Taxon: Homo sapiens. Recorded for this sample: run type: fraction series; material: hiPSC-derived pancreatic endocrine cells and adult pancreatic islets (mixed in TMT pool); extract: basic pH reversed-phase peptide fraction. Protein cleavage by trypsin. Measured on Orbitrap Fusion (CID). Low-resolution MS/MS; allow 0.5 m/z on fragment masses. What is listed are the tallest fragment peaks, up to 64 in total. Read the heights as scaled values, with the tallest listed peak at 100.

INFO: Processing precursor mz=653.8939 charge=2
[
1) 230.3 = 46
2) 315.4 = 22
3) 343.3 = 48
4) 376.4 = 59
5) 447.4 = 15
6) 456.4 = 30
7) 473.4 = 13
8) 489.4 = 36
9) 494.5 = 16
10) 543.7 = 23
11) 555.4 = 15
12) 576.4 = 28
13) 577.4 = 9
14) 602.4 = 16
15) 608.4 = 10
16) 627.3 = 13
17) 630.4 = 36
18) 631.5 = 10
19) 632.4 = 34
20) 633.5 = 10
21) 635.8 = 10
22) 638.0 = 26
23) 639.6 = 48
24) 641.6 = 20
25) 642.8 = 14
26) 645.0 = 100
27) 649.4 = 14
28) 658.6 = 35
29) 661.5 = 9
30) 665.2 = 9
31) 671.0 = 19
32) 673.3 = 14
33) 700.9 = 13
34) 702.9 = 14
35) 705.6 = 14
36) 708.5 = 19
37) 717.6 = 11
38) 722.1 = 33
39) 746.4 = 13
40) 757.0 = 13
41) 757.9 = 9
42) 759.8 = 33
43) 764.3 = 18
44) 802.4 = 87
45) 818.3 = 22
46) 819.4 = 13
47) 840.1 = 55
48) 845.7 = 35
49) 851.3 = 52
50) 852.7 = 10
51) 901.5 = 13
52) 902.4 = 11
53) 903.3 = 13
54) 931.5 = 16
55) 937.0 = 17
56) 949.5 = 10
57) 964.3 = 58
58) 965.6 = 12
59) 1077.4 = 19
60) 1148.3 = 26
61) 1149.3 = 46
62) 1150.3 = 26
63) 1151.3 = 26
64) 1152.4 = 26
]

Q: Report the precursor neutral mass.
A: A neutral mass of 1305.773 Da follows from (m/z − 1.00728) × 2.

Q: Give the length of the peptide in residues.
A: The peptide is 7 residues long.

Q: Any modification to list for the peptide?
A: Yes, the peptide bears a TMT 6/10/11-plex tag on the N-terminus, carbamidomethylation on C5 and a TMT 6/10/11-plex tag on K7.

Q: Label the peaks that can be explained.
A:
376.4: y1
489.4: y2
649.4: y3
764.3: y4
851.3: y5
964.3: y6
343.3: b1
456.4: b2
543.7: b3
658.6: b4
818.3: b5
931.5: b6
315.4: a1
645.0: precursor-H2O²⁺
819.4: b5 isotope

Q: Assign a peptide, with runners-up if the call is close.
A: (+229.16)-LLSDC(+57.02)LK(+229.16) [confident]

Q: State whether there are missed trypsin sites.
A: Zero missed sites.